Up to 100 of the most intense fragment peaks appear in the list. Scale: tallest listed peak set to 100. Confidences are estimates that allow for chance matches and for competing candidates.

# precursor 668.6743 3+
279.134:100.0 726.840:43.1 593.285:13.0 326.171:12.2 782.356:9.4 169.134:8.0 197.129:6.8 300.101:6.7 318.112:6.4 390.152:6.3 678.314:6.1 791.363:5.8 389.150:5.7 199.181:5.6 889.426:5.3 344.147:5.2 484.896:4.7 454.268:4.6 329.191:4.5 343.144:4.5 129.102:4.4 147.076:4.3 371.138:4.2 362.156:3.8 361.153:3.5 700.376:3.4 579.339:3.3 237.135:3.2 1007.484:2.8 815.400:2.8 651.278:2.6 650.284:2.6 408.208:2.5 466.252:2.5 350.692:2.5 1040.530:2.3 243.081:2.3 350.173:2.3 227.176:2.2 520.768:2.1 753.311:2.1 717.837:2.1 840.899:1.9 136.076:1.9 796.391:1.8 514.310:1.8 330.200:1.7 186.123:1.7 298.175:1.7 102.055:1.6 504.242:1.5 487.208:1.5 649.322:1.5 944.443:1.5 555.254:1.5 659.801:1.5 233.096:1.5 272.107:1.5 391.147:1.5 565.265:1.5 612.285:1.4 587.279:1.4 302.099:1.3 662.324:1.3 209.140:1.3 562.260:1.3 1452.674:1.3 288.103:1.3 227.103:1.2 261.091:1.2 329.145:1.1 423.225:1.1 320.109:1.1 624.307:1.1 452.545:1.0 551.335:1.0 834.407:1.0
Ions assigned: 329.19 y3 +PGR; 514.31 y5 +GK; 700.38 y7 +GE; 350.69 y7 2+; 815.40 y8 +N[+0.9840]; 408.21 y8 2+; 944.44 y9 +E; 565.27 y11 2+ +GQ; 678.31 y13 2+ +PE; 1452.67 y14 +P; 726.84 y14 2+; 791.36 y15 2+ +E; 840.90 y16 2+ +V; 889.43 y17 2+ +P; 593.29 y17 3+; 227.18 b2 +LL; 717.84 y14-H2O 2+; 782.36 y15-H2O 2+; 199.18 a2; 302.10 internal EN[+0.9840]G; 326.17 internal PVE; 423.23 internal PVEP; 649.32 internal PVEPPE; 102.06 imm. E
Potential peptides:
- LLPVEPPEGQEN[+0.9840]GEGKPGR (99%)
Molecular formula: C86H138N24O31
Theoretical neutral mass: 2002.9960 Da
Mass error: +2.5 ppm
Share of listed intensity explained: 36%
Bond coverage: 11 of 18
Measured neutral mass: 2003.001 Da

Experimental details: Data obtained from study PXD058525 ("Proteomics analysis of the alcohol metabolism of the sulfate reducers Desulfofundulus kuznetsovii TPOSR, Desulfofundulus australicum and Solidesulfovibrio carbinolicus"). Sample details: organism: Desulfofundulus kuznetsovii; strain: TPOSR; material: cells; genotype: wild type; treatment: electron donor: butanol; dose: 5 mM; medium: sulfate basal medium with cobalt and vitamin B12; time: mid-exponential phase; setting: 55 °C. Proteins were digested with trypsin. The measurements used Orbitrap Exploris 480 as the mass spectrometer and HCD for fragmentation.